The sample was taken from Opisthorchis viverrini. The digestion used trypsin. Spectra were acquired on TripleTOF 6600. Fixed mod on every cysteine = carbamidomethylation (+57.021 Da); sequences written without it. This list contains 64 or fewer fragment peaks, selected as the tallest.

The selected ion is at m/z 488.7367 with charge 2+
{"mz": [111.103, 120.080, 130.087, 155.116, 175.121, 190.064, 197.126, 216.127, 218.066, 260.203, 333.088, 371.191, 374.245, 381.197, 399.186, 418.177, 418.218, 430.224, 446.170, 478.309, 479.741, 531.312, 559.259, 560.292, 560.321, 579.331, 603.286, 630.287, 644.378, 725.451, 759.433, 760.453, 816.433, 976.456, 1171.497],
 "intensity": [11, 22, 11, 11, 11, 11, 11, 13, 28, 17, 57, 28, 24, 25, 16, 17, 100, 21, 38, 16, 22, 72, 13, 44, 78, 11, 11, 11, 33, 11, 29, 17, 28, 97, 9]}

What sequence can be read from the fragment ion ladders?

The neutral mass calculated from the precursor m/z 488.7367 and charge 2+ is 975.459 Da.

y series read C-terminus first; origin at water plus a proton (19.018):
y1 175.121: +156.103 = R
y3 418.218: +243.097 = a gap that may be D + Q, or E + N, or G + W (this step gives no order)
y4 531.312: +113.094 = L/I
y5 644.378: +113.066 = L/I
y7 816.433: +172.055 = a gap that may be D + G (this step gives no order)
From: last y ion; to: whole peptide (MH+); difference: 160.03 = C(+57.02)

b ions, from the N-terminus, starting at a proton (1.007):
b2 218.066: +217.059 = a gap that may be C(+57.02) + G (this step gives no order)
b3 333.088: +115.022 = D
b4 446.170: +113.082 = L/I
b5 559.259: +113.089 = L/I
MH+ minus water minus the last b ion: 399.20 = a gap, left open

b 218.066 plus y 816.433 differs from the neutral mass plus two protons by 57.03 = G

Sequence with mass gaps: CGDLL<gap 243.097>R. Leu and Ile weigh the same, so both are written L.

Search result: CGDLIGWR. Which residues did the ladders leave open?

GW accounts for the 243.097 gap (calc. 243.101).
Total: 975.460 Da calculated, 975.459 Da from the precursor.

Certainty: high, 99%
Marked peaks:
175.121	y1+
418.218	y3+
531.312	y4+
644.378	y5+
759.433	y6+
816.433	y7+
218.066	b2+
333.088	b3+
446.170	b4+
559.259	b5+
371.191	y6-H2O++
190.064	a2+
418.177	a4+
479.741	p-H2O++